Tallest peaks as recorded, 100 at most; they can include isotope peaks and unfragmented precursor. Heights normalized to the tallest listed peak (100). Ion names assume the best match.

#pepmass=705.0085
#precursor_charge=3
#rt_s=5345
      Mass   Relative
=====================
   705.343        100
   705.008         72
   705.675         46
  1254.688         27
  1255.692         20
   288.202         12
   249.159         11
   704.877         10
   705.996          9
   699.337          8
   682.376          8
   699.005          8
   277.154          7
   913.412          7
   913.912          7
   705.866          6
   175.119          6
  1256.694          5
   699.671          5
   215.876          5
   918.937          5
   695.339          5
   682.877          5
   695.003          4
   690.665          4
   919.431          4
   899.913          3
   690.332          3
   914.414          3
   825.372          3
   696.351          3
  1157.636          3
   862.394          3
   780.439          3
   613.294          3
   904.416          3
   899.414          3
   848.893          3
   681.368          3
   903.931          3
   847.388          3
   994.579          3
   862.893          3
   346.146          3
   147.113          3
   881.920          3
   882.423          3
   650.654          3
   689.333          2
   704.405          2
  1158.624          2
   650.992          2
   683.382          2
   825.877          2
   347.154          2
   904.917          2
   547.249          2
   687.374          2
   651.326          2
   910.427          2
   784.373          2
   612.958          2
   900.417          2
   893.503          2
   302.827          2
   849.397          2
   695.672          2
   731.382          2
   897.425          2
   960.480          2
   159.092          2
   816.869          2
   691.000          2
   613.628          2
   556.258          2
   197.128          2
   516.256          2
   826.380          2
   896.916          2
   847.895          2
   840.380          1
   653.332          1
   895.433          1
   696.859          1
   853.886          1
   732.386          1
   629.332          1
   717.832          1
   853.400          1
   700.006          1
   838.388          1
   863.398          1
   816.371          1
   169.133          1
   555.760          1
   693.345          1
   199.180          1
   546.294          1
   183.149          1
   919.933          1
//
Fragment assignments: 175.12 y1 +R, 288.20 y2 +L, 546.29 y4 +EE, 862.39 y16++, 918.94 y17++ +L, 612.96 y17+++, 650.65 y18+++ +L, 277.15 b2 +YL, 1157.64 b11, 853.40 y16-H2O++, 853.89 y16-NH3++, 910.43 y17-NH3++, 249.16 a2, 699.01 parent-H2O+++, 705.01 parent+++, 613.29 y17+++ 13C, 613.63 y17+++ 13C2, 650.99 y18+++ 13C, 651.33 y18+++ 13C2, 699.34 parent-H2O+++ 13C, 699.67 parent-H2O+++ 13C2, 700.01 parent-H2O+++ 13C3, 705.34 parent+++ 13C, 705.68 parent+++ 13C2, 862.89 y16++ 13C, 863.40 y16++ 13C2, 919.43 y17++ 13C, 919.93 y17++ 13C2
Candidate peptides: {"YLLSQSSPAPLTAAEEELR plus a calcium ion in place of two protons (+37.947 Da), site not determined": "doubtful"}
Observed mass: 2112.004 Da

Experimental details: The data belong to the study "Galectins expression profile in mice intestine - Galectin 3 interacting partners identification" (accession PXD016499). Sampled organism(s): Mus musculus. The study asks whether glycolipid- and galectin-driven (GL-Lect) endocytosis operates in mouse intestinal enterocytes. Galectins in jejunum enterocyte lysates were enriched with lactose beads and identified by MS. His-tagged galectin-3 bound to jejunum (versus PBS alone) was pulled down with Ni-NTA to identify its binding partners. Sample details: strain: C57BL/6; material: jejunum enterocytes. The sample was digested using trypsin. Frag. method: HCD.